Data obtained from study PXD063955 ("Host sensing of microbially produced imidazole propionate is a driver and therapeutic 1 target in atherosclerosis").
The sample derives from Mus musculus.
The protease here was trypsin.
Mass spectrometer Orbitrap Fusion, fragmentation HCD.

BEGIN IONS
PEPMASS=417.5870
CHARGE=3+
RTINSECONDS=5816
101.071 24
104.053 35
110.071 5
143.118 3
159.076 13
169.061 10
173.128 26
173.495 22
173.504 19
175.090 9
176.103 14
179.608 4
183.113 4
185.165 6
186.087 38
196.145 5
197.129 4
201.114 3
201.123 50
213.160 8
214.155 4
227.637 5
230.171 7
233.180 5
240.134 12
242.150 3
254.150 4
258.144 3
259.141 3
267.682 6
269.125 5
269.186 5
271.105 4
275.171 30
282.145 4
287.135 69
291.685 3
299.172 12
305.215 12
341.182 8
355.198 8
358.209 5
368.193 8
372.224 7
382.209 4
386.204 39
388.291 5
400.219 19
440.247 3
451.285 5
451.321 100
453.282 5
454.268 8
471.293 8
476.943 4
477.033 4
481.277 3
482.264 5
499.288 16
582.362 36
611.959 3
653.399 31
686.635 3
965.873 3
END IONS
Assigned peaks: immonium Q (101.071), immonium M (104.053), internal TG (159.076), a2 (173.128), b2-H2O (183.113), internal IV-CO (185.165), internal GQ (186.087), b2 (201.123), internal IV (213.160), internal QI-CO (214.155), b3-H2O (240.134), internal QI (242.150), b3 (258.144), internal TGQ-H2O (269.125), internal TGQ (287.135), y2^2+ (291.685), internal GQI (299.172), intact tag (305.215), a4 (358.209), b4-H2O (368.193), b4 (386.204), internal TGQI (400.219), y1 (451.321), a5 (471.293), b5-H2O (481.277), b5-NH3 (482.264), b5 (499.288), y2 (582.362), y3 (653.399)
Assignment: VTGQIVAMK[TMTpro]
Match probability: 99%
Modifications: a TMTpro tag on K9; Molecular formula: C49[13C]7H100N12[15N]2O15S; Precursor mass error: +0.2 ppm; Share of listed intensity explained: 71%; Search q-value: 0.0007; Protein match: Cyclin-dependent kinase 1 (Cdk1, P11440); Location: 25-33; Protein's organism: Mus musculus; Precursor neutral mass: 1249.739 Da; Order not shown by the fragments: V1-T2